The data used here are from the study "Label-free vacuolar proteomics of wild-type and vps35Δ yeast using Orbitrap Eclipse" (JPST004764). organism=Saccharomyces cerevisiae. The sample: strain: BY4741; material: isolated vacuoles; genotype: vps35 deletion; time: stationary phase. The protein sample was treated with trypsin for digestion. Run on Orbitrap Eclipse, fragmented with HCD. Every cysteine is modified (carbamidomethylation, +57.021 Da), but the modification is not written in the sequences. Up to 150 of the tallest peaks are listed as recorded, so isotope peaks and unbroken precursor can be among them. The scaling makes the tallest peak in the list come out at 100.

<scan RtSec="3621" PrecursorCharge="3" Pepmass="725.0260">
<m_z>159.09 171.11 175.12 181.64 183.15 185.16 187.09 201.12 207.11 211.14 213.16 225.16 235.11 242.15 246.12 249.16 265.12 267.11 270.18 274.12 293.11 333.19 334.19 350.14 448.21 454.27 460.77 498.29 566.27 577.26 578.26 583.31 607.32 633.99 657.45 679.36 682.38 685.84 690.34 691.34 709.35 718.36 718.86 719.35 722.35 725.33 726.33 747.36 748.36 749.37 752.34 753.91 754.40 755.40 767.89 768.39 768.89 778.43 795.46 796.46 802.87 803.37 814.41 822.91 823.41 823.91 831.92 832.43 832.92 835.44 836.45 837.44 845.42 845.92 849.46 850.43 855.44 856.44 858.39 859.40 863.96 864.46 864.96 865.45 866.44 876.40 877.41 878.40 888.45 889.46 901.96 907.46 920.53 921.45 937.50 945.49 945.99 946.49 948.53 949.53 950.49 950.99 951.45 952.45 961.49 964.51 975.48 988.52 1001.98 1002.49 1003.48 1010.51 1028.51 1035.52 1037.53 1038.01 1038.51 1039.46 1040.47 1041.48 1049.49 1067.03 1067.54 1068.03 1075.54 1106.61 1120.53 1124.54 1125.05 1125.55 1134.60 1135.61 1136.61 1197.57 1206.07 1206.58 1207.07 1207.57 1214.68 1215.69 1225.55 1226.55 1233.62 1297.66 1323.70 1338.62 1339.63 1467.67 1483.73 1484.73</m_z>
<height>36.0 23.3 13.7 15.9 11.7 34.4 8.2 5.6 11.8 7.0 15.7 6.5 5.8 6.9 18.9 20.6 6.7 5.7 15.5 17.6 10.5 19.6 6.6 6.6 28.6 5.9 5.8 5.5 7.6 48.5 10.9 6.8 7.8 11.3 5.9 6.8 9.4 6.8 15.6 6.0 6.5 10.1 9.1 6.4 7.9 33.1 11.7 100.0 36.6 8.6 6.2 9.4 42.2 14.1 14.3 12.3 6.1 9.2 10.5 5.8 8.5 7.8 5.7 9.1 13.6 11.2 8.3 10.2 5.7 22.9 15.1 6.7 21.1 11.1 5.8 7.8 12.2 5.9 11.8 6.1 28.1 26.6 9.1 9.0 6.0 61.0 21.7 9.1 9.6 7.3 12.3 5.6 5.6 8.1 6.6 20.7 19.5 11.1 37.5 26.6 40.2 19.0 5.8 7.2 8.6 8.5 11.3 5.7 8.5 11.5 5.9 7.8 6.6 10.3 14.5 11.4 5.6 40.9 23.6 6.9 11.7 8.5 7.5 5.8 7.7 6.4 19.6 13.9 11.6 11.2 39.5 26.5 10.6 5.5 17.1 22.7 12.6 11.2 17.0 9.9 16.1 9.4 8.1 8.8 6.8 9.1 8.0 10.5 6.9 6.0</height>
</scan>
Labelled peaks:
| m/z | ion |
|---|---|
| 175.12 | y1 |
| 333.19 | y3 |
| 448.21 | y4 |
| 577.26 | y5 |
| 690.34 | y6 |
| 747.36 | y7 |
| 876.40 | y8 |
| 1039.46 | y9 |
| 1225.55 | y10 |
| 1338.62 | y11 |
| 1467.67 | y12 |
| 802.87 | y13(2+) |
| 952.45 | y15(2+) |
| 1001.98 | y16(2+) |
| 171.11 | b2 |
| 270.18 | b3 |
| 835.44 | b7 |
| 948.53 | b8 |
| 1134.60 | b9 |
| 1297.66 | b10 |
| 1483.73 | b12 |
| 858.39 | y8-18 |
| 920.53 | a8 |
| 1106.61 | a9 |
| 185.16 | internal VL-28 |
| 213.16 | internal VL |
| 265.12 | internal YE-28 |
| 267.11 | internal HE |
| 293.11 | internal YE |
| 566.27 | internal LWHE |
| 159.09 | imm W |
| 578.26 | y5 isotope |
| 691.34 | y6 isotope |
| 748.36 | y7 isotope |
| 749.37 | y7 2nd isotope |
| 803.37 | y13(2+) isotope |
| 836.45 | b7 isotope |
| 859.40 | y8-18 isotope |
| 877.41 | y8 isotope |
| 878.40 | y8 2nd isotope |
| 949.53 | b8 isotope |
| 1040.47 | y9 isotope |
| 1041.48 | y9 2nd isotope |
| 1135.61 | b9 isotope |
| 1136.61 | b9 2nd isotope |
| 1226.55 | y10 isotope |
| 1339.63 | y11 isotope |
| 1484.73 | b12 isotope |
Rank 1: VAVLWHELWYEGLEDASR - 99%
Precursor error: -3.6 ppm
Bonds covered: 14 of 17
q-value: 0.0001
Measured neutral mass: 2172.056 Da
Order not fixed by the main ion series: V1-A2, L4-W5, A16-S17